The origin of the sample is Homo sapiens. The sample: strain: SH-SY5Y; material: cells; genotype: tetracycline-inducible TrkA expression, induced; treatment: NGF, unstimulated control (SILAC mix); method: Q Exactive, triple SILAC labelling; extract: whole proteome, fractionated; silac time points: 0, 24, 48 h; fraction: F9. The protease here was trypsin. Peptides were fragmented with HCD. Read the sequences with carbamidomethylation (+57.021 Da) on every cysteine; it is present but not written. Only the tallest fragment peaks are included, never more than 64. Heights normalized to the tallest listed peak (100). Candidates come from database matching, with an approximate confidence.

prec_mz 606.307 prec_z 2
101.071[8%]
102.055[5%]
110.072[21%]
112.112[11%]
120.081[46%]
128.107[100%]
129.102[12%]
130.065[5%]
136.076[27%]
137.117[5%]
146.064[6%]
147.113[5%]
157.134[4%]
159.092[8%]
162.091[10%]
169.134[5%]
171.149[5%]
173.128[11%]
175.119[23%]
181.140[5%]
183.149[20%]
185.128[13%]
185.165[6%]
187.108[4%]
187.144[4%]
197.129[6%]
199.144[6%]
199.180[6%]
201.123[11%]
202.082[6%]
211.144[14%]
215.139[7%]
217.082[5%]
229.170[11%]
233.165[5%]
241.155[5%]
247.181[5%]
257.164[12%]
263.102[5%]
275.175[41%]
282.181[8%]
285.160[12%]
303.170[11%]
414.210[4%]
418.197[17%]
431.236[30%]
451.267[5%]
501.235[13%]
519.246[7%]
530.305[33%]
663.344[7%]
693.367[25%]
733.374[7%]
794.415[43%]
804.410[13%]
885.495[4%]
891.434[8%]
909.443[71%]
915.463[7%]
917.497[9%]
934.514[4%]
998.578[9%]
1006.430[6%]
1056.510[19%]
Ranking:
#1 [+42.0106]-IFDTYVGAQR: 0.99
Modified residues: acetylation on the N-terminus
Elemental formula: C55H82N14O17
Theoretical neutral mass: 1210.5982 Da
Cleavages seen: 8 of 9
Source protein: ELMO domain-containing protein 2 (ELMOD2, Q8IZ81)
Protein positions: 34-43
Taxon: Homo sapiens
Observed mass: 1210.599 Da
Identified fragments: 101.07 (imm(Q)), 120.08 (imm(F)), 128.11 (a(1)), 136.08 (imm(Y)), 175.12 (y(1)), 217.08 (internal DT), 263.10 (internal FD), 275.18 (a(2)), 285.16 (b(2)-H2O), 303.17 (b(2)), 414.21 (y(4)-NH3), 418.20 (b(3)), 431.24 (y(4)), 501.24 (b(4)-H2O), 519.25 (b(4)), 530.31 (y(5)), 693.37 (y(6)), 794.42 (y(7)), 909.44 (b(8)), 1056.51 (y(9))